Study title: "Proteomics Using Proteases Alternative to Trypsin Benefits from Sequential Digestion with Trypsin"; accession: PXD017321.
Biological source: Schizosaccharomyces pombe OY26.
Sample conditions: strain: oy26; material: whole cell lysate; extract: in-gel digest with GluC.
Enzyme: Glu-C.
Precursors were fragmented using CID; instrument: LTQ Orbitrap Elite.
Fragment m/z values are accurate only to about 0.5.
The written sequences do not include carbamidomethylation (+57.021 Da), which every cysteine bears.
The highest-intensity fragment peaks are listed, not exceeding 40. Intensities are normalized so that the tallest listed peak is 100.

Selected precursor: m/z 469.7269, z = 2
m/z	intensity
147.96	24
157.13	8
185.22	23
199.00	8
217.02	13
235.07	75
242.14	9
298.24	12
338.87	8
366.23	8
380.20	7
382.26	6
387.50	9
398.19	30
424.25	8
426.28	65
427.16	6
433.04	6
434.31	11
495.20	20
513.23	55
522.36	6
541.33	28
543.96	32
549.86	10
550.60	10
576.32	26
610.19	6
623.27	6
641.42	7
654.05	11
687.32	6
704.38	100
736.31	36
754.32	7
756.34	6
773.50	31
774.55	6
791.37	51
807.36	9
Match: IALQDYSE
Estimated confidence: almost certain
Mods: none; Formula: C41H63N9O16; Protein's organism: Schizosaccharomyces pombe; Observed mass: 937.439 Da; Residues whose order the peaks leave open: I1-A2
Ion assignments: 147.96 (y1 +E) | 235.07 (y2 +S) | 398.19 (y3 +Y) | 513.23 (y4 +D) | 754.32 (y6 +LQ) | 185.22 (b2 +IA) | 298.24 (b3 +L) | 426.28 (b4 +Q) | 541.33 (b5 +D) | 704.38 (b6 +Y) | 791.37 (b7 +S) | 217.02 (y2-H2O) | 380.20 (y3-H2O) | 495.20 (y4-H2O) | 623.27 (y5-H2O) | 807.36 (y7-H2O) | 687.32 (b6-NH3) | 773.50 (b7-H2O) | 157.13 (a2) | 427.16 (b4 M+1) | 774.55 (b7-H2O M+1)